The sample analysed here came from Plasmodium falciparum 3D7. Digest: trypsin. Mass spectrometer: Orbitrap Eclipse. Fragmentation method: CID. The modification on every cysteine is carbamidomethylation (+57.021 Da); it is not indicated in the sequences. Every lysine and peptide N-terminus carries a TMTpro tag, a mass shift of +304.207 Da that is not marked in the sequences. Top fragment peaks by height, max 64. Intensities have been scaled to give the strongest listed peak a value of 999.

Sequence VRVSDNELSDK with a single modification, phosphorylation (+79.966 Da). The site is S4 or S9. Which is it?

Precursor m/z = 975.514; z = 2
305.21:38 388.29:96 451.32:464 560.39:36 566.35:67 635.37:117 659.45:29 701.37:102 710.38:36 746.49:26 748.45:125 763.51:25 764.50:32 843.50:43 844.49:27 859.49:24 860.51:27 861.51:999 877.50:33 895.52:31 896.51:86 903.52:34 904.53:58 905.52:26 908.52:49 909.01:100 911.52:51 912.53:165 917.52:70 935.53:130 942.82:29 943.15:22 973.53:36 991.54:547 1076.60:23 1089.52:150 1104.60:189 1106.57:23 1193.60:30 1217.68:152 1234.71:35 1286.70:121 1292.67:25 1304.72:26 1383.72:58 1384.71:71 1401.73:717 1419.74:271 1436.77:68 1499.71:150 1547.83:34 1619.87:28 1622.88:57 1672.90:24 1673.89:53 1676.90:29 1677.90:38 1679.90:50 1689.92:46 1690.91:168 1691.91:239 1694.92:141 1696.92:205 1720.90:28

Answer: S9 (VRVSDNELS(ph)DK). Placement on S9 fits b(5)+ at 861.51, b(7)+ at 1104.60 and b(8)+ at 1217.68; placement on S4 does not.

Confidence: confident, 99%
Annotated peaks:
ion	m/z
whole tag	305.21
y(1)+	451.32
b(2)+	560.39
y(2)+	566.35
y(3)-H3PO4+	635.37
b(3)+	659.45
b(10)-H3PO4++	701.37
b(4)+	746.49
y(4)-H3PO4+	748.45
b(5)-H2O+	843.50
b(5)-NH3+	844.49
b(5)+	861.51
y(5)-H3PO4+	877.50
y(6)-H3PO4+	991.54
a(7)+	1076.60
y(6)+	1089.52
b(7)+	1104.60
y(7)-H3PO4+	1106.57
y(8)-H3PO4+	1193.60
b(8)+	1217.68
b(9)-H3PO4+	1286.70
y(9)-H3PO4+	1292.67
b(10)-H3PO4+	1401.73
b(10)+	1499.71